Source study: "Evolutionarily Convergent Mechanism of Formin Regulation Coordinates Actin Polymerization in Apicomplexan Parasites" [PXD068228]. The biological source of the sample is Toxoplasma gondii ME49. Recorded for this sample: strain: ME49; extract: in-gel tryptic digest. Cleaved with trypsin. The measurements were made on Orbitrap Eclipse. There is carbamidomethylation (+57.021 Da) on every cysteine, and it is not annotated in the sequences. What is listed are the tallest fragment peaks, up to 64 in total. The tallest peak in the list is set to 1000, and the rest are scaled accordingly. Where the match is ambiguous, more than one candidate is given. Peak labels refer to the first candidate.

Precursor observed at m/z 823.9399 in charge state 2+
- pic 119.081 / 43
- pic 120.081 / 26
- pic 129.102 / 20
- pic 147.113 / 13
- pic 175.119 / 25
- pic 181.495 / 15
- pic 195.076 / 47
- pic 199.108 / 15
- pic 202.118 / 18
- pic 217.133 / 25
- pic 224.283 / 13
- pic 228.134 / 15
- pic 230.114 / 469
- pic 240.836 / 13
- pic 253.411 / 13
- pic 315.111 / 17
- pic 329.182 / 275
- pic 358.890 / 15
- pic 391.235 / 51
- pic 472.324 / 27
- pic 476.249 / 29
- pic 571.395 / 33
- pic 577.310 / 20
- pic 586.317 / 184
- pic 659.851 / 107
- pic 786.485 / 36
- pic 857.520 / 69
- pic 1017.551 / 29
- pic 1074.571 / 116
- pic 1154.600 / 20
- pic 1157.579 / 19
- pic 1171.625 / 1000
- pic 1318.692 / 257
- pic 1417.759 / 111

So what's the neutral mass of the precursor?
Using (m/z − 1.00728) × 2, the mass is 1645.865 Da.

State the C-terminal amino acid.
R = arginine.

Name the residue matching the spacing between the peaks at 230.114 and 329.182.
A residue mass of 99.068, that of valine (V), matches the observed gap of 99.068.

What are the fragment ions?
m/z 175.119: y(1)
m/z 472.324: y(4)
m/z 571.395: y(5)
m/z 786.485: y(7)
m/z 857.520: y(8)
m/z 1017.551: y(9)
m/z 1074.571: y(10)
m/z 1171.625: y(11)
m/z 586.317: y(11)++
m/z 1318.692: y(12)
m/z 659.851: y(12)++
m/z 1417.759: y(13)
m/z 230.114: b(2)
m/z 329.182: b(3)
m/z 476.249: b(4)
m/z 1154.600: y(11)-NH3
m/z 577.310: y(11)-H2O++
m/z 202.118: a(2)
m/z 228.134: internal QV
m/z 315.111: internal PGC
m/z 120.081: imm. F

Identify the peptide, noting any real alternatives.
TQVFPGCANTVALLR 0.99